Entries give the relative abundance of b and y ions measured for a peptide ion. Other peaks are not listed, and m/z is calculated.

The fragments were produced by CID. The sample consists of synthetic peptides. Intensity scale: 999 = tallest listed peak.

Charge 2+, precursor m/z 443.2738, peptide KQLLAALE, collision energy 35
148.060 360 y1
242.168 10 b4^2
257.161 10 b2
261.145 300 y2
313.205 20 b6^2
332.182 220 y3
370.245 380 b3
403.219 170 y4
483.329 210 b4
516.303 100 y5
554.366 360 b5
625.403 450 b6
629.387 40 y6
738.487 999 b7

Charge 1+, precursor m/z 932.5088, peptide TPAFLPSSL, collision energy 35
270.145 20 b3
403.219 440 y4
417.213 140 b4
516.303 220 y5
530.297 999 b5
627.350 40 b6
663.371 70 y6
714.382 70 b7
734.408 20 y7
801.414 180 b8
831.461 30 y8

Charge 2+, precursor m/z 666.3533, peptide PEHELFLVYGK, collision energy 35
204.134 20 y2
227.103 20 b2
364.162 40 b3
367.198 120 y3
466.266 70 y4
493.204 50 b4
553.306 999 y9^2
579.350 80 y5
606.288 90 b5
617.827 70 y10^2
726.419 140 y6
753.357 70 b6
839.503 180 y7
866.441 100 b7
965.509 170 b8
968.545 200 y8
1105.604 150 y9
1128.572 80 b9
1185.594 30 b10
1234.647 10 y10

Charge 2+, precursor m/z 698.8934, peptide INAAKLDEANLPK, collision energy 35
228.134 108 b2
244.166 292 y2
299.171 184 b3
357.250 61 y3
370.208 108 b4
428.232 15 b8^2
463.751 31 b9^2
471.293 61 y4
498.303 77 b5
514.293 108 y9^2
520.772 46 b10^2
542.330 200 y5
549.811 77 y10^2
577.314 123 b11^2
585.330 446 y11^2
611.388 215 b6
625.841 108 b12^2
642.351 307 y12^2
671.372 430 y6
726.414 169 b7
786.399 492 y7
855.457 169 b8
899.483 999 y8
926.494 138 b9
1027.578 400 y9
1040.537 138 b10
1098.615 200 y10
1153.621 476 b11
1169.652 108 y11
1250.674 77 b12

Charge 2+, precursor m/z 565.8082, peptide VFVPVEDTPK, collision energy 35
247.144 350 b2
345.213 10 y3
346.213 260 b3
393.206 50 y7^2
443.265 170 b4
785.404 999 y7
786.403 260 b7
884.472 250 y8

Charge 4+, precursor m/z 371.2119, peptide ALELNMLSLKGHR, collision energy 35
156.593 150 y2^2
175.119 10 y1
185.128 140 b2
233.142 20 y6^3
249.151 10 y4^2
305.693 30 y5^2
314.171 70 b3
349.209 999 y6^2
352.531 40 y9^3
390.225 80 y10^3
405.751 430 y7^2
427.255 899 b4
433.240 310 y11^3
471.271 260 y8^2
528.293 50 y9^2
541.298 120 b5
672.339 140 b6

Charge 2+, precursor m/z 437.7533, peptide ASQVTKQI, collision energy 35
132.102 138 y1
159.076 61 b2
260.160 384 y2
287.135 246 b3
308.177 15 b6^2
358.719 692 y6^2
372.206 876 b7^2
386.203 461 b4
388.255 246 y3
402.235 108 y7^2
487.251 353 b5
489.303 692 y4
588.372 599 y5
615.346 522 b6
716.430 108 y6
743.405 999 b7

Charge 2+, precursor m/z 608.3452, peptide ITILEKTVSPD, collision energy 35
215.139 80 b2
231.098 539 y2
318.130 519 y3
328.223 100 b3
417.198 20 y4
441.307 140 b4
501.279 270 y9^2
518.246 60 y5
541.826 60 b10^2
551.803 40 y10^2
570.350 130 b5
646.341 310 y6
698.445 70 b6
775.383 679 y7
799.492 60 b7
888.467 519 y8
898.561 749 b8
985.593 999 b9
1001.551 390 y9
1102.599 30 y10

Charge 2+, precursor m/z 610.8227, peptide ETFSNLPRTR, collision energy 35
175.119 83 y1
276.167 55 y2
321.706 83 y5^2
378.727 55 y6^2
422.243 83 y7^2
432.268 55 y3
465.198 28 b4
473.243 28 b8^2
495.778 361 y8^2
523.767 83 b9^2
529.320 278 y4
546.301 999 y9^2
579.241 416 b5
642.405 83 y5
692.325 111 b6
756.448 55 y6
843.480 55 y7
945.479 55 b8
990.548 28 y8
1046.526 222 b9

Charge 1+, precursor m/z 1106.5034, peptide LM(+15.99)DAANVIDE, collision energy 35
376.154 40 b3
447.191 30 b4
475.240 10 y4
518.228 70 b5
589.283 70 y5
632.271 130 b6
660.320 60 y6
731.339 789 b7
844.423 999 b8
846.384 130 y8
959.450 589 b9
993.419 20 y9

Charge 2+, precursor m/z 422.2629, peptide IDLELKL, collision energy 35
132.102 140 y1
229.118 430 b2
260.197 80 y2
308.207 50 y5^2
342.202 180 b3
356.716 290 b6^2
365.721 100 y6^2
373.281 200 y3
471.245 130 b4
502.324 200 y4
584.329 230 b5
615.408 999 y5
712.424 430 b6
730.435 420 y6

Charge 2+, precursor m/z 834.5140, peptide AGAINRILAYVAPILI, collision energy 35
245.186 10 y2
455.323 330 y4
522.303 10 b10^2
526.360 519 y5
571.838 30 b11^2
583.331 20 b6
607.356 110 b12^2
625.428 90 y6
655.883 120 b13^2
696.415 40 b7
712.425 350 b14^2
768.967 509 b15^2
770.485 60 y14^2
788.492 140 y7
798.995 20 y15^2
809.499 120 b8
859.529 60 y8
880.536 180 b9
972.613 20 y9
1043.600 260 b10
1142.668 999 b11
1213.705 769 b12
1423.842 30 b14